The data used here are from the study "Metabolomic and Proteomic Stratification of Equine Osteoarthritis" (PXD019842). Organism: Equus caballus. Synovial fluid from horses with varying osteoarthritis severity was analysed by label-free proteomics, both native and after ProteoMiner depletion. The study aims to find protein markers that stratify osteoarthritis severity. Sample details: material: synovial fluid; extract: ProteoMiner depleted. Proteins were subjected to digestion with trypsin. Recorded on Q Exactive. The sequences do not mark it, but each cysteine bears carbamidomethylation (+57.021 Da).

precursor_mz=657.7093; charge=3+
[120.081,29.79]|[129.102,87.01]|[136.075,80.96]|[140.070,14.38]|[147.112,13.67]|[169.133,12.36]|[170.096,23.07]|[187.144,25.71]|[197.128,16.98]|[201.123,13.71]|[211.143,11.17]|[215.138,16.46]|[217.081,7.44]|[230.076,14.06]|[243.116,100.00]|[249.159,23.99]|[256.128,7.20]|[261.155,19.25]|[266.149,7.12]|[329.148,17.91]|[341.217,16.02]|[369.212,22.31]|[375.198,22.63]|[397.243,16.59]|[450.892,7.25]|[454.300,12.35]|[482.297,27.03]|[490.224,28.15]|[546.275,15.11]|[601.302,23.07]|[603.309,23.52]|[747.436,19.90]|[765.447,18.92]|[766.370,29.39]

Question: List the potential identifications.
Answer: LPTGLPVSLLTLYLDNNK [0.99]

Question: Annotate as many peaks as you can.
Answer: 147.112 [y1], 261.155 [y2], 375.198 [y3], 490.224 [y4], 603.309 [y5], 766.370 [y6], 211.143 [b2], 369.212 [b4], 482.297 [b5], 765.447 [b8], 129.102 [y1-H2O], 747.436 [b8-H2O], 341.217 [a4], 454.300 [a5], 256.128 [int PTG], 397.243 [int LPVS], 136.075 [imm Y]

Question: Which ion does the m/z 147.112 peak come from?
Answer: m/z 147.112 corresponds to y1, i.e. the last residue (K), charge 1+.

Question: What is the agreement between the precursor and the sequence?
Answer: A theoretical m/z of 657.7102 puts the error at -1.4 ppm.

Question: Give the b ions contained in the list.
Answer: b2, b4, b5 and b8.

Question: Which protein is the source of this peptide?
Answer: Lumican (LUM, A0A9L0T021), residues 215 to 232.